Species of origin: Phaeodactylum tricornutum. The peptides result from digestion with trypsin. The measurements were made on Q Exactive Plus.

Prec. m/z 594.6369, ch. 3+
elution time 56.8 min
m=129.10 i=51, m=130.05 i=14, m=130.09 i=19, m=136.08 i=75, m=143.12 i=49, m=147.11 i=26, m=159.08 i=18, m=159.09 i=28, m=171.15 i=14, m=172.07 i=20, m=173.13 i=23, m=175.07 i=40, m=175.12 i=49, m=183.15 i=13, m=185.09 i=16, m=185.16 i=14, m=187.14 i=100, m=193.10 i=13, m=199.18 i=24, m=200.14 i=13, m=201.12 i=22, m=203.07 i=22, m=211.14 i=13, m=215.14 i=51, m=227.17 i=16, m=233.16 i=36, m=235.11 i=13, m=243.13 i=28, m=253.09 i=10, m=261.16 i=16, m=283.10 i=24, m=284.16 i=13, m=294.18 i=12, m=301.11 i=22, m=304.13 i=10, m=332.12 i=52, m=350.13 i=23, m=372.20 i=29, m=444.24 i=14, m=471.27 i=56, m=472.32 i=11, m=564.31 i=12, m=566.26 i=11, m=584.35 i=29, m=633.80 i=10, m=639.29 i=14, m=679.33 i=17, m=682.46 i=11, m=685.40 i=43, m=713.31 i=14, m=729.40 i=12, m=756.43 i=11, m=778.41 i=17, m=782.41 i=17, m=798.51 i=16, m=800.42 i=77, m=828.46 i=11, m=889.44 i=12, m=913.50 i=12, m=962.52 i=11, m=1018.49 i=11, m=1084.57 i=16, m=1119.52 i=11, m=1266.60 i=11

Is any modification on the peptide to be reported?
No reportable modification.

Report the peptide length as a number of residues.
Length: 15 residues.

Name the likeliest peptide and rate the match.
* TLTTVFTEHLSEEFK: near certain, 99%

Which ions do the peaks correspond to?
129.10: y1-H2O, 130.09: y1-NH3, 147.11: y1, 187.14: a2, 215.14: b2, 294.18: y2, 633.80: y10^2+, 639.29: y5, 889.44: y7, 1119.52: y9, 1266.60: y10

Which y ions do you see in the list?
y1, y2, y5, y7, y9 and y10.

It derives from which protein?
60S ribosomal protein L3 (PHATR_13361, B5Y405), residues 100 to 114.

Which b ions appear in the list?
b2.

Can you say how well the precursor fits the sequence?
The theoretical m/z is 594.6367, which gives an error of +0.3 ppm.